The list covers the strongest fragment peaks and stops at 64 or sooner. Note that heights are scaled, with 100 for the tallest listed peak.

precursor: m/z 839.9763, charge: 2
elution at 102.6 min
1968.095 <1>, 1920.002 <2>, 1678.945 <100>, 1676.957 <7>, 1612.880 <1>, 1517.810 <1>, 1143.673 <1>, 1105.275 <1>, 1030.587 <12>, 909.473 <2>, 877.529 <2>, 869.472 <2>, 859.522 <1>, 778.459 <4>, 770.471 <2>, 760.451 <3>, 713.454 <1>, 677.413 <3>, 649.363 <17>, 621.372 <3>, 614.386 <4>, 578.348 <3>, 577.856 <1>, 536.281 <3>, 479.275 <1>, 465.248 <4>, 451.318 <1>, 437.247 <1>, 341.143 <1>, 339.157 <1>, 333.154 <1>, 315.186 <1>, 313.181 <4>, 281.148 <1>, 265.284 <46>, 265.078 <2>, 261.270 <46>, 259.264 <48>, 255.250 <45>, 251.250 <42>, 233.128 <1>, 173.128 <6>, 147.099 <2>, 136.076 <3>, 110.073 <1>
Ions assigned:
- 451.32: y1 +K(+304.21)
- 614.39: y2 +Y
- 713.45: y3 +V
- 770.47: y4 +G
- 1030.59: y6 +PY
- 1143.67: y7 +L
- 465.25: b1 +(+304.21)-C(+57.02)
- 536.28: b2 +A
- 649.36: b3 +L
- 909.47: b5 +PY
- 437.25: a1
- 621.37: a3
- 1678.95: precursor
- 136.08: Y immonium
Assignment: (+304.21)-C(+57.02)ALPYGVYK(+304.21)
Match confidence: 90%
Modifications: a TMTpro tag on the N-terminus, carbamidomethylation on C1 and a TMTpro tag on K9
Formula: C66[13C]14H125N13[15N]4O19S
Monoisotopic mass: 1677.9409 Da
Mass error: -1.7 ppm
Intensity explained: 35%
Cleavages seen: 7 of 8
Protein's organism: Cricetulus griseus

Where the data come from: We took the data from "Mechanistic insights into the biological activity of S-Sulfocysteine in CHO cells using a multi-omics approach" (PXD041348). The sample under study is from Cricetulus griseus. Peptides were generated by digestion with trypsin. MS instrument: timsTOF Pro.